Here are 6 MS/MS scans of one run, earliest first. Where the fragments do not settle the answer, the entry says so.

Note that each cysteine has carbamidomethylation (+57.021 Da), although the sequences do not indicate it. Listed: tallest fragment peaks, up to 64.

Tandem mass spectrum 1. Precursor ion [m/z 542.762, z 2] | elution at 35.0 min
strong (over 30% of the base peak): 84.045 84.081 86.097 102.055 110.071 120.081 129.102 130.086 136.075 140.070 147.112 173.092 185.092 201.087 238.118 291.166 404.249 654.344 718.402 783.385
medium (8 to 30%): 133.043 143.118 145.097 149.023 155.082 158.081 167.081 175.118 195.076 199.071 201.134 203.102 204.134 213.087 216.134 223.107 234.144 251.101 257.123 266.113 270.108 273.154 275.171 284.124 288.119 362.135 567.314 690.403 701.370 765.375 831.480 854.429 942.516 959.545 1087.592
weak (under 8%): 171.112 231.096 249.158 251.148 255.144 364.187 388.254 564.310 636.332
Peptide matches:
1. ETAESYLGSK, secure
Share of listed intensity explained: 66%
Observed mass: 1083.509 Da
Ion assignments: 84.045 is E-H2O immonium; 84.081 is K-NH3 immonium; 86.097 is L/I immonium; 102.055 is a1; 129.102 is y1-H2O; 130.086 is y1-NH3; 136.075 is Y immonium; 143.118 is int LG-CO; 145.097 is int TA-CO; 147.112 is y1; 155.082 is int TA-H2O; 171.112 is int LG; 173.092 is int TA; 201.087 is int AE; 203.102 is a2; 213.087 is b2-H2O; 216.134 is y2-H2O; 223.107 is int SY-CO; 231.096 is b2; 234.144 is y2; 251.101 is int SY; 270.108 is int AES-H2O; 273.154 is y3-H2O; 284.124 is b3-H2O; 288.119 is int AES; 291.166 is y3; 364.187 is int SYL; 404.249 is y4; 567.314 is y5; 636.332 is y6-H2O; 654.344 is y6; 765.375 is y7-H2O; 783.385 is y7; 854.429 is y8

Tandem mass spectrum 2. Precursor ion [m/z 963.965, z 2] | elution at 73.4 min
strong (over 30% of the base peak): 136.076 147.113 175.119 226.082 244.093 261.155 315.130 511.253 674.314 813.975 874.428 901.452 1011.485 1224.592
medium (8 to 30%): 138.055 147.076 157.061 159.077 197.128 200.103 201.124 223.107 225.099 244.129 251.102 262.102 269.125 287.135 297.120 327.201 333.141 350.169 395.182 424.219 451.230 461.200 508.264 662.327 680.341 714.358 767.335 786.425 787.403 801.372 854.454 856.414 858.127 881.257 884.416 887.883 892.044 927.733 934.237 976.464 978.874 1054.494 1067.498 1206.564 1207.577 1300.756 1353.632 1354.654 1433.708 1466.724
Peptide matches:
1. SSSAQLEGGVHSLYSYNK, secure
Share of listed intensity explained: 57%
Observed mass: 1925.915 Da
Ion assignments: 136.076 is Y immonium; 147.076 is a2; 147.113 is y1; 157.061 is b2-H2O; 159.077 is int SA; 200.103 is int AQ; 201.124 is int SL; 223.107 is int YS-CO; 225.099 is int HS; 244.093 is b3-H2O; 244.129 is y2-NH3; 251.102 is int YS; 261.155 is y2; 262.102 is b3; 269.125 is int SAQ-H2O; 287.135 is int SAQ; 315.130 is b4-H2O; 333.141 is b4; 424.219 is y3; 461.200 is b5; 511.253 is y4; 674.314 is y5; 787.403 is y6; 856.414 is y7-H2O; 874.428 is y7; 1011.485 is y8; 1207.577 is y11-NH3; 1224.592 is y11; 1353.632 is y12; 1466.724 is y13

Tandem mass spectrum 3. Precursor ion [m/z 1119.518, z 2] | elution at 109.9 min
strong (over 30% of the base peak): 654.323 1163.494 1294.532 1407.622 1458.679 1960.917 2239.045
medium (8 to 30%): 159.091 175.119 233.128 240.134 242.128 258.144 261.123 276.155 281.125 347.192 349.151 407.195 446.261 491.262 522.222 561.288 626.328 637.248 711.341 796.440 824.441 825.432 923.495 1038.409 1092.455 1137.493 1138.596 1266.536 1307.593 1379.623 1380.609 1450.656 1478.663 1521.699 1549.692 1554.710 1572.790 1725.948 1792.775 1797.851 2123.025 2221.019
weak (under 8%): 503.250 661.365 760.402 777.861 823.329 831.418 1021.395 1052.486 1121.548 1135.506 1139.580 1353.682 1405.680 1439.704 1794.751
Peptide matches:
1. ADRDESSPYAAMLAAQDVAEK, secure
Share of listed intensity explained: 31%
Observed mass: 2237.021 Da
Ion assignments: 258.144 is y2-H2O; 276.155 is y2; 347.192 is y3; 446.261 is y4; 561.288 is y5; 831.418 is y8; 1092.455 is b10; 1135.506 is a11; 1163.494 is b11; 1266.536 is a12; 1294.532 is b12; 1379.623 is a13; 1407.622 is b13; 1450.656 is a14; 1478.663 is b14; 1521.699 is a15; 1549.692 is b15; 1792.775 is b17

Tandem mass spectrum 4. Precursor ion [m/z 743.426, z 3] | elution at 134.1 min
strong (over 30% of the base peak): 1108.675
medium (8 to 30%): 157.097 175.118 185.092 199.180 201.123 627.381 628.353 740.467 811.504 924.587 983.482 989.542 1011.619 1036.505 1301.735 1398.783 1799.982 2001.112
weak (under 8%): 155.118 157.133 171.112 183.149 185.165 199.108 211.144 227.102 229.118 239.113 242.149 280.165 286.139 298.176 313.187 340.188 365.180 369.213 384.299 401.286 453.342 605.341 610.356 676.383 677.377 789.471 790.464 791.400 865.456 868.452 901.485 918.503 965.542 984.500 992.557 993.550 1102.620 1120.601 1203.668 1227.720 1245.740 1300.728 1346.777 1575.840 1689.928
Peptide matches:
1. KVAIQLNDTHPSLAIPELLR, secure
Share of listed intensity explained: 59%
Observed mass: 2227.256 Da
Ion assignments: 157.097 is int PS-CO; 171.112 is int VA; 175.118 is y1; 185.092 is int PS; 199.108 is int PE-CO; 201.123 is int SL; 211.144 is b2-NH3; 227.102 is int PE; 239.113 is int TH; 242.149 is int IQ; 280.165 is int PSL-H2O; 298.176 is int PSL; 313.187 is int AIQ; 340.188 is int IPE; 369.213 is int PSLA; 401.286 is y3; 610.356 is y5-NH3; 627.381 is y5; 740.467 is y6; 811.504 is y7; 924.587 is y8; 965.542 is y17^2; 1011.619 is y9; 1108.675 is y10; 1120.601 is b10; 1227.720 is y11-H2O; 1245.740 is y11; 1346.777 is y12; 1575.840 is y14; 2001.112 is y18

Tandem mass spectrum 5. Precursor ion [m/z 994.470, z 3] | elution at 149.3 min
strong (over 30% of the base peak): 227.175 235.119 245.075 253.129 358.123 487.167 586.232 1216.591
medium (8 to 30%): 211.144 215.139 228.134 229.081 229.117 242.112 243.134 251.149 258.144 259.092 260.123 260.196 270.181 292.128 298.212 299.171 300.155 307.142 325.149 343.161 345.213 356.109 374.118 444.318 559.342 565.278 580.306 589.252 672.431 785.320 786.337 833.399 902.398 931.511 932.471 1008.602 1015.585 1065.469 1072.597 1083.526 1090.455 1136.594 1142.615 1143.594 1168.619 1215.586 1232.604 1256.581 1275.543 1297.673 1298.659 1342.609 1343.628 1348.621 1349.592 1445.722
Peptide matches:
1. GEKPTM(+15.99)QNYQVDLNDCGPM(+15.99)VLDALIK, probable
Share of listed intensity explained: 15%
Observed mass: 2980.388 Da
Ion assignments: 260.196 is y2; 444.318 is y4; 559.342 is y5; 672.431 is y6; 902.398 is b8; 1008.602 is y10-CH4SO; 1015.585 is y9; 1065.469 is b9; 1072.597 is y10; 1275.543 is b11-NH3; 1343.628 is b12-CH4SO

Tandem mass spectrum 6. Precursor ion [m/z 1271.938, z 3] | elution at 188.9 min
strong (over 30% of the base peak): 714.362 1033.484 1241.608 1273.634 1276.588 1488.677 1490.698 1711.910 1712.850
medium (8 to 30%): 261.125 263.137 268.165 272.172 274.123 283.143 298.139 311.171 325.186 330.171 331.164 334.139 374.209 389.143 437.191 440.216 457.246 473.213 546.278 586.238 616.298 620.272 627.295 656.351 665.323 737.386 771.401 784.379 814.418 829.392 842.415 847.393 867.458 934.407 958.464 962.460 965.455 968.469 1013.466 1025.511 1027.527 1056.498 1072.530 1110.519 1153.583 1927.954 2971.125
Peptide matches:
1. IMRPTDVPDQGLLCDLLWSDPDKDVTGWGENDR, uncertain
Observed mass: 3812.792 Da
Ion assignments: 440.216 is int VPDQ; 714.362 is b6; 847.393 is b15-H2O^2; 934.407 is y8; 1025.511 is b9; 1033.484 is y9; 1153.583 is b10; 1276.588 is y11; 1488.677 is y13

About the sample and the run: Sample organism: Schistosoma mansoni. Protease used: trypsin.